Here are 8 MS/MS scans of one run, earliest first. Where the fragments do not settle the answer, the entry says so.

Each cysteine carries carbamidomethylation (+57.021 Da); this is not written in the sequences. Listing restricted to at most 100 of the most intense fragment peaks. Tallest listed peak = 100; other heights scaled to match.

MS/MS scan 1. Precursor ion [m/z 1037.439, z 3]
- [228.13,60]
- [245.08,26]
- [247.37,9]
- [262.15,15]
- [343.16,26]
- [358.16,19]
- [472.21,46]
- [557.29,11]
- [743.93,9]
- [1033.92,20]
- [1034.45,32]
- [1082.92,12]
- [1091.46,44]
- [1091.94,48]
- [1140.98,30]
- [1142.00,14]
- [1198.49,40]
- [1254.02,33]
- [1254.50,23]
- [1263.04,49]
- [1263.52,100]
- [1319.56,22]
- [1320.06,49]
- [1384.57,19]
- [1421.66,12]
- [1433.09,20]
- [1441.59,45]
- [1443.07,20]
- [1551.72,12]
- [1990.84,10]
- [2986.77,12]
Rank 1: NLDEIEDVDEEEEEEEEKEEEKESR picked at isotope +1
Match confidence: 90%
Not ruled out: none
Molecular formula: C124H193N31O62
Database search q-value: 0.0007
Peak annotations:
mz,ion
228.13,b2
245.08,int. DE
262.15,y2
343.16,b3
358.16,int. LDE
472.21,b4
1033.92,y16++
1082.92,y17-NH3++
1091.46,y17++
1140.98,y18++
1198.49,y19++
1254.02,y20-H2O++
1254.50,y20-NH3++
1319.56,y21++
1320.06,y21++ isotope
1421.66,y11
1433.09,y23-NH3++
1441.59,y23++

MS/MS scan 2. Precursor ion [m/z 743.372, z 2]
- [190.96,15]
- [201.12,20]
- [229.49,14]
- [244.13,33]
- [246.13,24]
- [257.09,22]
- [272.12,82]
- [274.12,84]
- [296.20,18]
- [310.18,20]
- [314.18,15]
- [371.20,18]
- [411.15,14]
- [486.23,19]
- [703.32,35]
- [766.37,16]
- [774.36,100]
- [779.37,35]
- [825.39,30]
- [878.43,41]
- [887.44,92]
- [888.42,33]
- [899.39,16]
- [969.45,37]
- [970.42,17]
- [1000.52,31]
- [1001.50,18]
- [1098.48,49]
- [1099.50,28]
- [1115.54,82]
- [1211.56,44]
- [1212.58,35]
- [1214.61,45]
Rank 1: N[Deamidated]GVVDIIANDQGNR
Match confidence: 85%
Not ruled out: something unlisted, probability 15%
Molecular formula: C60H100N20O24
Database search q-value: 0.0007
Peak annotations:
mz,ion
244.13,a3
272.12,b3
314.18,int. VVD
371.20,b4
486.23,b5
703.32,y6
774.36,y7
887.44,y8
1000.52,y9
1115.54,y10
1214.61,y11

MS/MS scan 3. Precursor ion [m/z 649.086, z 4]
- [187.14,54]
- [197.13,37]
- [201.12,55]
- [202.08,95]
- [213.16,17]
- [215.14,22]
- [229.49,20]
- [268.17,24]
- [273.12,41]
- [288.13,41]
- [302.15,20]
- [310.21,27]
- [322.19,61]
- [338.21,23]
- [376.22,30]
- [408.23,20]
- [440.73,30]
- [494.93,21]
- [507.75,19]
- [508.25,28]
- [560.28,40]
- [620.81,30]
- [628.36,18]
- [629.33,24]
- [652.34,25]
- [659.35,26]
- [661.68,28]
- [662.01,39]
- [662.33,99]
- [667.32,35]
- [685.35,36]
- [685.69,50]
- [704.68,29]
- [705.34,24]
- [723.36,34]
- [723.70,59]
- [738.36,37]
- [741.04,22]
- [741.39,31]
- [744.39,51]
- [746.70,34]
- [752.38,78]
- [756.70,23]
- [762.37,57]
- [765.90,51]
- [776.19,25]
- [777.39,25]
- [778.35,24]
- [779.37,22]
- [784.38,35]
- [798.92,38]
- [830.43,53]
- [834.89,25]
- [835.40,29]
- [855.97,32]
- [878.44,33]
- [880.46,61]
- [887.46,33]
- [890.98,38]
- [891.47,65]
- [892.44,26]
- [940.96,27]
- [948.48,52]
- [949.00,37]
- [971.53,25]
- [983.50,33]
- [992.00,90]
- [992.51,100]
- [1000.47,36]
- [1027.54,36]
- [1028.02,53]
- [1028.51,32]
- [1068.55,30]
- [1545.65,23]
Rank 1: ELISN[Ammonia-loss]ASDALDKIRYESITDTQK
Match confidence: 35%
Not ruled out: something unlisted, probability 65%
Peak annotations:
mz,ion
215.14,a2
288.13,y5-NH3++
338.21,b3-H2O
376.22,y3
560.28,y20++++
620.81,b12++
661.68,y17+++
662.01,y17+++ isotope
685.35,y18+++
685.69,y18+++ isotope
741.39,y12++
746.70,y20+++
784.38,y21+++
798.92,y13++
890.98,y15++
891.47,y15++ isotope
892.44,b16-H2O++
948.48,y16++
983.50,y17-NH3++
992.00,y17++
992.51,b18-H2O++
1027.54,y18++

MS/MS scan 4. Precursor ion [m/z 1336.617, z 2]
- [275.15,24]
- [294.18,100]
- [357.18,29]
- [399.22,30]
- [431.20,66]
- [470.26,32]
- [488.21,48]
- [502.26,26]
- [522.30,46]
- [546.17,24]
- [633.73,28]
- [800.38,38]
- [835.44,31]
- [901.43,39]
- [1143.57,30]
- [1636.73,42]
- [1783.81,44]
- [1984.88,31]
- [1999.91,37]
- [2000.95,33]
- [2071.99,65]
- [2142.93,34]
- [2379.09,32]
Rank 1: IAMDVAASEFYNSENKTYDLDFK picked at isotope +1
Match confidence: 90%
Not ruled out: none
Molecular formula: C119H175N27O41S
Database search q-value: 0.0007
Peak annotations:
mz,ion
294.18,y2
357.18,int. DVAA
431.20,b4
522.30,y4
800.38,y6
901.43,y7
1143.57,y9
1636.73,y13
1783.81,y14
1999.91,y16

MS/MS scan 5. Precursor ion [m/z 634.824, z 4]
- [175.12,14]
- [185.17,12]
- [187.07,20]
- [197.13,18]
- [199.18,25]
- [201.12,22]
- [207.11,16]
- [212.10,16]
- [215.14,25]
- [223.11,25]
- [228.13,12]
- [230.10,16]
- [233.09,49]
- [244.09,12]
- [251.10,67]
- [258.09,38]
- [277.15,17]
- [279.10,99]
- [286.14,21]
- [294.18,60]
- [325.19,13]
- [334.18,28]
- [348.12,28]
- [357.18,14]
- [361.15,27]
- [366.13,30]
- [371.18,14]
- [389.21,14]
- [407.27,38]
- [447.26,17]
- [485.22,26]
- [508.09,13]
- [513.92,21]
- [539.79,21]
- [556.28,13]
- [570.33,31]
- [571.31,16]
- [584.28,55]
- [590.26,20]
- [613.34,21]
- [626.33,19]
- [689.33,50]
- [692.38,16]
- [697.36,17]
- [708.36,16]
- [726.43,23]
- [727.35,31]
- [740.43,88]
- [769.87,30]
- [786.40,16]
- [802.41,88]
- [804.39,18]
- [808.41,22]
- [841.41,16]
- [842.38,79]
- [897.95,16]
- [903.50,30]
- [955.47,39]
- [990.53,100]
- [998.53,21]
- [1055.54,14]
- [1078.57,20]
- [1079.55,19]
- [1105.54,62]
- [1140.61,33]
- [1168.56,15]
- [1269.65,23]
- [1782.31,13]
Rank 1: KSDQMVLPVPCLNVIN[Deamidated]GGSHAGNK
Match confidence: 90%
Not ruled out: none
Molecular formula: C107H178N32O35S2
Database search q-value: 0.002
Peak annotations:
mz,ion
294.18,int. PVP
389.21,y4
407.27,int. LPVP
485.22,int. PCLN
539.79,b10-NH3++
584.28,int. PCLNV
590.26,b5
689.33,b6
727.35,y8
769.87,y15++
802.41,b7
842.38,y9
955.47,y10
998.53,b9
1078.57,b10-NH3
1168.56,y12

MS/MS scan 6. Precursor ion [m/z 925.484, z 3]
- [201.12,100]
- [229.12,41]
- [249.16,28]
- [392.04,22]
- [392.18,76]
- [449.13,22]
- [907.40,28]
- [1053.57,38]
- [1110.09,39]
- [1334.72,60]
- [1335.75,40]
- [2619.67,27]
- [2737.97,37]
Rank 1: DIYYITGESINAVSNSPFLEALTKK picked at isotope +1
Match confidence: 60%
Not ruled out: something unlisted, probability 40%
Peak annotations:
mz,ion
201.12,a2
229.12,b2
392.18,b3
1053.57,y20++
1110.09,y21++
1334.72,y12

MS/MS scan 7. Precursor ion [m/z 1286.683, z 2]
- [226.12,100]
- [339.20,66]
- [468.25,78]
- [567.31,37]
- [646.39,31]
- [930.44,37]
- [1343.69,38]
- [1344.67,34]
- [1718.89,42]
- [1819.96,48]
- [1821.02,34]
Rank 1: SVPQIEVTFDIDANGILNVTALDK
Match confidence: 60%
Not ruled out: something unlisted, probability 40%
Peak annotations:
mz,ion
339.20,int. PQI
468.25,int. PQIE
646.39,y6
1344.67,b12
1718.89,y16
1819.96,y17

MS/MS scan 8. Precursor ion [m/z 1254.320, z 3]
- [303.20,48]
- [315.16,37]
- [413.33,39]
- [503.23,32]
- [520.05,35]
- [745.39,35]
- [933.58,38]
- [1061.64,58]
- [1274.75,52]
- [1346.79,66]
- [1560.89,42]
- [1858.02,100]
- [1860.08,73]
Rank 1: ALEAFNVSEEEWGVNVQPLSGSAANVQALYALVGVK picked at isotope +1
Match confidence: 60%
Not ruled out: something unlisted, probability 40%
Peak annotations:
mz,ion
303.20,y3
745.39,b7
933.58,y9
1061.64,y10
1274.75,y12
1560.89,y16

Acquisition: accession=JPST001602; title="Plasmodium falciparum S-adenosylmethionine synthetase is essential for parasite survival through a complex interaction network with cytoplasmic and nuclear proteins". The study characterises S-adenosylmethionine synthetase (PfSAMS) of Plasmodium falciparum with a conditional knockdown and proximity-dependent biotin identification (BioID). Parasite lines expressing PfSAMS fused to GFP-BirA were biotin-labelled, and biotinylated proteins from schizonts or gametocytes were enriched on streptavidin and compared with controls to define the PfSAMS interaction network. The sample: organism: Plasmodium falciparum; strain: NF54; extract: streptavidin pull-down of biotinylated proteins; method: nanoLC-MS/MS Orbitrap Exploris 480 DDA positive mode. Proteins were subjected to digestion with trypsin. Acquired with HCD fragmentation.